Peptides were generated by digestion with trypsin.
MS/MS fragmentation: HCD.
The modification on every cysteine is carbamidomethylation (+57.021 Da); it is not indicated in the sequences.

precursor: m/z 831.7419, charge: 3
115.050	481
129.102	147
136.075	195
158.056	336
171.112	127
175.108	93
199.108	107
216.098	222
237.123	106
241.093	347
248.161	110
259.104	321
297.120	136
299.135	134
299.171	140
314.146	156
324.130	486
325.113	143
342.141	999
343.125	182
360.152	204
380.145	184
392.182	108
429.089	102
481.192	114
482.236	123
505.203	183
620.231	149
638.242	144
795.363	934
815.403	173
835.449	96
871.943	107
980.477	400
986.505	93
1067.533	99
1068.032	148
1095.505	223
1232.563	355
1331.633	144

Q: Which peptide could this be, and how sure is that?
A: [+43.0058]-NTTYDLIANIVHDGKPSEGSYR
Reliability: 0.99
Also possible: none close

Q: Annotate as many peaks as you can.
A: 136.075 is immonium Y | 158.056 is b1 | 241.093 is b2-H2O | 259.104 is b2 | 299.171 is IAN internal | 342.141 is b3-H2O | 343.125 is b3-NH3 | 360.152 is b3 | 380.145 is TYD internal | 392.182 is YDL internal | 481.192 is TTYD internal | 482.236 is y4 | 505.203 is b4-H2O | 620.231 is b5-H2O | 638.242 is b5 | 795.363 is y7 | 815.403 is y15 2+ | 871.943 is y16 2+ | 980.477 is y9 | 1067.533 is y19 2+ | 1068.032 is y19 2+ 13C | 1095.505 is y10 | 1232.563 is y11 | 1331.633 is y12

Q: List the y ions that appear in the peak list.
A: y4, y7, y9, y10, y11, y12, y15, y16 and y19.

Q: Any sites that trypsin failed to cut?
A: No.

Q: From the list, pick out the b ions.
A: b1, b2, b3 and b5.